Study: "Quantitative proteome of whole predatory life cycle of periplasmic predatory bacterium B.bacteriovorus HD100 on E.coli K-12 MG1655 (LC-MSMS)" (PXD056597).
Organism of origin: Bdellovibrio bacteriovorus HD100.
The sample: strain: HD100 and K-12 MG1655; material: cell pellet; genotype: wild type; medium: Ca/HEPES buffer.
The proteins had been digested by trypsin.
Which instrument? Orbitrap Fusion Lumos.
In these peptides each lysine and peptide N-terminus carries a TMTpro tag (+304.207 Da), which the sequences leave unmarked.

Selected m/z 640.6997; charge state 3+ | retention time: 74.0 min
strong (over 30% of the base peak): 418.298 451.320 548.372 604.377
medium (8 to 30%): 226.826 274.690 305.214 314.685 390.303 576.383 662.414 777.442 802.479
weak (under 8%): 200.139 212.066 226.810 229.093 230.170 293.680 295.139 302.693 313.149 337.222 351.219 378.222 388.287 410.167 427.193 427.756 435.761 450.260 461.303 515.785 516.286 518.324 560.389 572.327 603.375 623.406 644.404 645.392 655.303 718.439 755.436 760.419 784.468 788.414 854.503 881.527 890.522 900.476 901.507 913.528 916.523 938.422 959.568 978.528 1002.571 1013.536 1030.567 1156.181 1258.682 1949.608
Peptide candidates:
#1 LWPTNNLDNPK: high
PTMs: only the fixed ones; Formula: C75[13C]14H140N18[15N]4O24; Theoretical neutral mass: 1919.0762 Da; Precursor mass error: +0.6 ppm; Bonds covered: 9 of 10; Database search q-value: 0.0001; Protein: Metallopeptidase (Bd3547, Q6MHJ4); Residues: 157-167; Organism: Bdellovibrio bacteriovorus; Precursor neutral mass: 1919.077 Da
What each peak is: {"internal NN": 229.093, "y2++": 274.690, "internal PTN-H2O": 295.139, "tag ion": 305.214, "internal PTN": 313.149, "a1": 390.303, "b1": 418.298, "internal PTNN": 427.193, "y1": 451.320, "y2": 548.372, "a2": 576.383, "b2": 604.377, "y3-H2O": 644.404, "y3-NH3": 645.392, "internal PTNNLD": 655.303, "y3": 662.414, "y4-NH3": 760.419, "y4": 777.442, "b4-H2O": 784.468, "b4": 802.479, "y5": 890.522, "b5": 916.523, "a6": 1002.571, "b6-NH3": 1013.536, "b6": 1030.567, "b8": 1258.682}